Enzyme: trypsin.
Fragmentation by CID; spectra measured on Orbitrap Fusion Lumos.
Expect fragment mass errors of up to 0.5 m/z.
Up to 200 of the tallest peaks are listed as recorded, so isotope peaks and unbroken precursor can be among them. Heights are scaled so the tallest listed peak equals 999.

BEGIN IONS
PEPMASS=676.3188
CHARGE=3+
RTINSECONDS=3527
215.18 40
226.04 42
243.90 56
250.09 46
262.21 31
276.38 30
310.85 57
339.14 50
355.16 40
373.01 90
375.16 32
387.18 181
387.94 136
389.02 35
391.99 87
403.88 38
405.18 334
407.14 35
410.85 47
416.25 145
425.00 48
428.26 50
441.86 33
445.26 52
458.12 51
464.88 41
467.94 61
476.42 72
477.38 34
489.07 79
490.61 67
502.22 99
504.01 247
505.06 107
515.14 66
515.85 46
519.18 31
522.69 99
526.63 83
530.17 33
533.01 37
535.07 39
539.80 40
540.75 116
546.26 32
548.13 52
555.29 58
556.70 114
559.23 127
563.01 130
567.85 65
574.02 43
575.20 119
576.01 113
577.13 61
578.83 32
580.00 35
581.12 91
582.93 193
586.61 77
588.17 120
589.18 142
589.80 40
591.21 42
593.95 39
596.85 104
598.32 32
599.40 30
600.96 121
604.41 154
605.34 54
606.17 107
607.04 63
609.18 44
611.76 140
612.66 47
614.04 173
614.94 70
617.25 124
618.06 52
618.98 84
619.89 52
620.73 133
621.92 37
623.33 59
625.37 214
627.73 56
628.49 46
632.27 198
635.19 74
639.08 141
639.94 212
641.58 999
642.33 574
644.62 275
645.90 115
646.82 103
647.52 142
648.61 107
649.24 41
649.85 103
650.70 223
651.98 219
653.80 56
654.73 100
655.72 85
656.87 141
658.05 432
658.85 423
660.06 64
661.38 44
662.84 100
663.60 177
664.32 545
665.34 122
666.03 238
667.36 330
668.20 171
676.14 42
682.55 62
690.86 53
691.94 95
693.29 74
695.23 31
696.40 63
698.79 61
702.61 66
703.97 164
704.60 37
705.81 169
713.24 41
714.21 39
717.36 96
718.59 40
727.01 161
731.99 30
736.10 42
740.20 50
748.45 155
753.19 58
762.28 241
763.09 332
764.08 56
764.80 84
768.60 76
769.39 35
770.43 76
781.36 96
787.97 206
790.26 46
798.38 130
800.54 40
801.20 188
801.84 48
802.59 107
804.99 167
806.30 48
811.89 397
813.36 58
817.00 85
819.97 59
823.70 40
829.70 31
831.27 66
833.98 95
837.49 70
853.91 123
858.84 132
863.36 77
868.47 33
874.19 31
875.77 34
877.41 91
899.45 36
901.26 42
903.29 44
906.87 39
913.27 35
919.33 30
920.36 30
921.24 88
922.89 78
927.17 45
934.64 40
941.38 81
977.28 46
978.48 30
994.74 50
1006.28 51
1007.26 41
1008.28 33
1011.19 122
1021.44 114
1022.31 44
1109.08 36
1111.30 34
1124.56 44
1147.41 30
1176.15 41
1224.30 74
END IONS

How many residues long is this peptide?
It has 18 residues.

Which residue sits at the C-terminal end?
Lysine, written K.

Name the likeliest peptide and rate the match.
* YIQATDLSESSQEAVEEK (99%)

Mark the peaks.
387.18  b3-18 or y3-18
405.18  y3 or b3
504.01  y9^2 or y4
559.23  b5-18 or y10-18^2
575.20  y5
611.76  y11^2
664.32  a6
727.01  b13^2
762.28  b14^2
811.89  y15^2 or b15^2
919.33  y8
1021.44  b9
1022.31  b9 M+1

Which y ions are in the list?
y5, y8 and y11.